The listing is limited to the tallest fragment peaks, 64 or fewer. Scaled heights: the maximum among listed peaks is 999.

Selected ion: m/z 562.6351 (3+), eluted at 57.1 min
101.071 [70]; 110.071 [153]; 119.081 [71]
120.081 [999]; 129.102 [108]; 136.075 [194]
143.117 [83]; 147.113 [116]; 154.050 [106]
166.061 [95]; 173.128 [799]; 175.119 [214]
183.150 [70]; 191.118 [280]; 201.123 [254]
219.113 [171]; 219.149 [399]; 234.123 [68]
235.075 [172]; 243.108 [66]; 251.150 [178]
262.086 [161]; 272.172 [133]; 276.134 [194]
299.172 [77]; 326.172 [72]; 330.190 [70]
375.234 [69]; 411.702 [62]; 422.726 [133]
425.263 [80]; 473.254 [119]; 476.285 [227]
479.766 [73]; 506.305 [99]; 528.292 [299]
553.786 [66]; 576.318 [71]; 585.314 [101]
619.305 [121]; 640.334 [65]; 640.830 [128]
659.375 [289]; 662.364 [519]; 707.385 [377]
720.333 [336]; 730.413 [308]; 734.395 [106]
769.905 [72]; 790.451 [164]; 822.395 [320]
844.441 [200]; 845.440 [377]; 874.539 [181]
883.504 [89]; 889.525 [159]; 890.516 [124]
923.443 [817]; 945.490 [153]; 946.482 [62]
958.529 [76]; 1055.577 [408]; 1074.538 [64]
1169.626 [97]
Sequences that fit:
1) FAGLQNPLDAPHHLR: 99%
Modifications: none
Molecular formula: C76H116N24O20
Monoisotopic mass: 1684.8798 Da
Explained intensity: 38%
Cleavages seen: 10 of 14
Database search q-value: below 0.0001
Species: Toxoplasma gondii
Residues the ladder does not order: F1-A2, L4-Q5, P11-H12, H13-L14
Ions assigned: 175.119 -> y(1)+, 425.263 -> y(3)+, 659.375 -> y(5)+, 330.190 -> y(5)++, 730.413 -> y(6)+, 845.440 -> y(7)+, 958.529 -> y(8)+, 479.766 -> y(8)++, 1055.577 -> y(9)+, 528.292 -> y(9)++, 1169.626 -> y(10)+, 585.314 -> y(10)++, 734.395 -> y(13)++, 219.113 -> b(2)+, 276.134 -> b(3)+, 640.334 -> y(11)-H2O++, 640.830 -> y(11)-NH3++, 191.118 -> a(2)+, 299.172 -> int GLQ, 326.172 -> int PLD, 101.071 -> immonium Q, 110.071 -> immonium H, 120.081 -> immonium F

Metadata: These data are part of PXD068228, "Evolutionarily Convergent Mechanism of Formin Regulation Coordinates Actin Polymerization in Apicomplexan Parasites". The sample material stems from Toxoplasma gondii ME49. The sample: strain: ME49; extract: in-gel tryptic digest. The digesting enzyme was trypsin. Mass spectrometer used: Orbitrap Eclipse.